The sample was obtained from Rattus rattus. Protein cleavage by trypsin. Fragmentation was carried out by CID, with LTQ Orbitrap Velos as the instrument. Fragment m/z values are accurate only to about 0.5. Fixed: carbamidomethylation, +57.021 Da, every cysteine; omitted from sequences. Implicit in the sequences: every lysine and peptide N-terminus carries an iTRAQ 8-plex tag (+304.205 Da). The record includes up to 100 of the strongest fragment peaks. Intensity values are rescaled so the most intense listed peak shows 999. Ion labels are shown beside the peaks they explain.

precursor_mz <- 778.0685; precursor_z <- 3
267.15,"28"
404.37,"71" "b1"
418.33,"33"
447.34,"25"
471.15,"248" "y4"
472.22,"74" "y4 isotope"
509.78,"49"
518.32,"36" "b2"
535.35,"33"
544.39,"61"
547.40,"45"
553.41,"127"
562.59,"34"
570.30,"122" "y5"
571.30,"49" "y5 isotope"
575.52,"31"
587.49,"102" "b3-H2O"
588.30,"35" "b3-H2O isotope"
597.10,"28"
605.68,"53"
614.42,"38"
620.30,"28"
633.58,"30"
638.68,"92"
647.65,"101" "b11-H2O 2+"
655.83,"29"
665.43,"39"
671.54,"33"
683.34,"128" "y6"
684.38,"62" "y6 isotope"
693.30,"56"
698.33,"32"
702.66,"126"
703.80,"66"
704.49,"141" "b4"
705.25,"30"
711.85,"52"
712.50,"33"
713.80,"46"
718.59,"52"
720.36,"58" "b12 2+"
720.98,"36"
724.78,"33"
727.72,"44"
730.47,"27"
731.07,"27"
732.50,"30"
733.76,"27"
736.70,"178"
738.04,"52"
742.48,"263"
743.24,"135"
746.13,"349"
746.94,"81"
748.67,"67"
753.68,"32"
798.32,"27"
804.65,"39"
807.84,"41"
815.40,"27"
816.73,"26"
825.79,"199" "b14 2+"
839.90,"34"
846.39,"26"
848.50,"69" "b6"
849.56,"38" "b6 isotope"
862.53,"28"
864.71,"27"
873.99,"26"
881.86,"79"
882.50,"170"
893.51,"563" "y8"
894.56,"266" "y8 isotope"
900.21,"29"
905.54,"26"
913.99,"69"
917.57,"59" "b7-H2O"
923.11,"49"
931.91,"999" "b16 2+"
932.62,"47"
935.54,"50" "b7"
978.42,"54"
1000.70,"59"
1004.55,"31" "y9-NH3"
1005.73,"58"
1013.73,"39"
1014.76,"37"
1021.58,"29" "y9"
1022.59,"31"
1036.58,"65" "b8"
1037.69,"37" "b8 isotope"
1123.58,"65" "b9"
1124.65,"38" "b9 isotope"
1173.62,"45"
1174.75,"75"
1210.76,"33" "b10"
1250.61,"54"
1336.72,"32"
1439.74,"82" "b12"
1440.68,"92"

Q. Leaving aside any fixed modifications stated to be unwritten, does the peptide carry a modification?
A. No, none to report.

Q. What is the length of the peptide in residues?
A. It has 20 residues.

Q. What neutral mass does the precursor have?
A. The expression (m/z − 1.00728) × 3 evaluates to 2331.184 Da.

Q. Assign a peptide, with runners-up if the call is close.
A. VNSVGSSTSSTQPLLVHEDA, confident, 99%

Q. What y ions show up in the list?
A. y4, y5, y6, y8 and y9.

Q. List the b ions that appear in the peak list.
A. b1, b2, b4, b6, b7, b8, b9, b10, b12, b14 and b16.

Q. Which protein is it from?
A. Mast/stem cell growth factor receptor (Kit, Q63116, Rattus norvegicus), residues 959 to 978 (shared; other genes: 1).

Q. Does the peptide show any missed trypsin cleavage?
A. None present.